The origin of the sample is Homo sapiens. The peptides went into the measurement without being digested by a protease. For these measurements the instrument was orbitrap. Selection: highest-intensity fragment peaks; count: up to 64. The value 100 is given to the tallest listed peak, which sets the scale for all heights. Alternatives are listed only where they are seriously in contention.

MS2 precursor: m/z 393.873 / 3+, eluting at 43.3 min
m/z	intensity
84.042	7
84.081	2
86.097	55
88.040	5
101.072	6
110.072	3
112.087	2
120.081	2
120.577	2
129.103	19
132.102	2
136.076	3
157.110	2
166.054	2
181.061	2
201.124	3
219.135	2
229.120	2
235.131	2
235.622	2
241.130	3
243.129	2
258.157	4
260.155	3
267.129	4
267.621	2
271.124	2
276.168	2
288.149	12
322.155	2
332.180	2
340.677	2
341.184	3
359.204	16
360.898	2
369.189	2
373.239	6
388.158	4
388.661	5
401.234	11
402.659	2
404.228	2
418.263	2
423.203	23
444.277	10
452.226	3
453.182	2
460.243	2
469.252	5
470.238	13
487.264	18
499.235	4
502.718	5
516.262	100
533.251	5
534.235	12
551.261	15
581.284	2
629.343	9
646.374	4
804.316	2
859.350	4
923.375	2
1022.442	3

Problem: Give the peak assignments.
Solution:
  166.054 y1 +M[Oxidation]
  322.155 y2 +R
  423.203 y3 +T
  551.261 y4 +Q
  288.149 b2 +RM
  401.234 b3 +I
  201.124 b3++
  516.262 b4 +D
  629.343 b5 +I
  258.157 y2-CH4SO
  359.204 y3-CH4SO
  487.264 y4-CH4SO
  533.251 y4-H2O
  534.235 y4-NH3
  267.129 y4-H2O++
  267.621 y4-NH3++
  271.124 b2-NH3
  499.235 b4-NH3
  260.155 a2
  373.239 a3
  229.120 internal-ID
  86.097 imm. L/I
  88.040 imm. D
  101.072 imm. Q
  112.087 imm. R-NH3

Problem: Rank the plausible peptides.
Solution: RMIDIQTRM[Oxidation] (99%)

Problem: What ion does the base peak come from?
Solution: That peak, m/z 516.262, is b4: the first 4 residues (RMID), charge 1+.

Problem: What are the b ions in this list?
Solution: b2, b3, b4 and b5.

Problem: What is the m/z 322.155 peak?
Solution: Ion: y2. m/z: 322.155. Corresponds to the last 2 residues (RM), charge 1+.